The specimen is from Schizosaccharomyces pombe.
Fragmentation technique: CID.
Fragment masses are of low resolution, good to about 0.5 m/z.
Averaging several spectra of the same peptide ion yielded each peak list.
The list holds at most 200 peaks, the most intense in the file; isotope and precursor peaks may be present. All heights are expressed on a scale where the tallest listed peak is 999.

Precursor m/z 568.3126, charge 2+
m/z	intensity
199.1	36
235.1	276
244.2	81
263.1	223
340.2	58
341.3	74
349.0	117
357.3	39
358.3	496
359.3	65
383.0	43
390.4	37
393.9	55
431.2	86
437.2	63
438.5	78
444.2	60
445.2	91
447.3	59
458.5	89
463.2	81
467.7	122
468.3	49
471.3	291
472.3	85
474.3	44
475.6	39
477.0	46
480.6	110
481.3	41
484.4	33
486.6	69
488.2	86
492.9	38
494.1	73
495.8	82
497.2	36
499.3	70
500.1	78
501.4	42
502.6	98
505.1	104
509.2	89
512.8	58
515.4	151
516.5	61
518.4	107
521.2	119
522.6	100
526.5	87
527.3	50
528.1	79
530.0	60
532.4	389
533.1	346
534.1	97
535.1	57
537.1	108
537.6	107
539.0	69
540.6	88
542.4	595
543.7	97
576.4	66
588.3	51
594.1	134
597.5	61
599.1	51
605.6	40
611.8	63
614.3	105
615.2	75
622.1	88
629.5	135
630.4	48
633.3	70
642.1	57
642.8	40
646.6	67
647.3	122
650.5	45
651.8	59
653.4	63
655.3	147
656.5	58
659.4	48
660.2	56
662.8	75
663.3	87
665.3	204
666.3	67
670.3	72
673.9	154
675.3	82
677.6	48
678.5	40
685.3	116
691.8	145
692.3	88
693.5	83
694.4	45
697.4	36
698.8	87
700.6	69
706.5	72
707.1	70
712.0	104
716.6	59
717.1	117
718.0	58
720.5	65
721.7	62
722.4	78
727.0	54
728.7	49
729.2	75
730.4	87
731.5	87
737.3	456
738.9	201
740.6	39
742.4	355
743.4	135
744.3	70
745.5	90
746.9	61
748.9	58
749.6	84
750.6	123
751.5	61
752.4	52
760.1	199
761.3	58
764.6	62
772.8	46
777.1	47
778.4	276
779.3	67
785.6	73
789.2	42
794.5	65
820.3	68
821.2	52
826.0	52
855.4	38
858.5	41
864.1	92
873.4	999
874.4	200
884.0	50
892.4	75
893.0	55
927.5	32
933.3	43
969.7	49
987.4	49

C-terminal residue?
It is lysine (K).

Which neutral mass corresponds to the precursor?
1134.611 Da. Working: subtract the proton mass 1.00728 from the m/z, then multiply by 2.

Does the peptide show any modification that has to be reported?
No reportable modification.

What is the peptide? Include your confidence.
YVMSLAINPK
Match probability: 99%
Other candidates: none found

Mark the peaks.
244.2 is y2 | 358.3 is y3 | 471.3 is y4 | 542.4 is y5 | 655.3 is y6 | 742.4 is y7 | 873.4 is y8 | 263.1 is b2 | 665.3 is b6 | 778.4 is b7 | 892.4 is b8 | 340.2 is y3-H2O | 855.4 is y8-H2O | 463.2 is b4-H2O | 647.3 is b6-H2O | 235.1 is a2 | 359.3 is y3 13C | 472.3 is y4 13C | 666.3 is b6 13C | 743.4 is y7 13C | 779.3 is b7 13C

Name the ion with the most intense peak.
What appears at m/z 873.4 is y8, namely the last 8 residues (MSLAINPK), charge 1+.

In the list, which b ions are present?
b2, b6, b7 and b8.

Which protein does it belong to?
Probable coatomer subunit beta' (sec27, O42937), residues 143 to 152.

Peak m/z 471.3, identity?
That peak, m/z 471.3, is y4: the last 4 residues (INPK), charge 1+.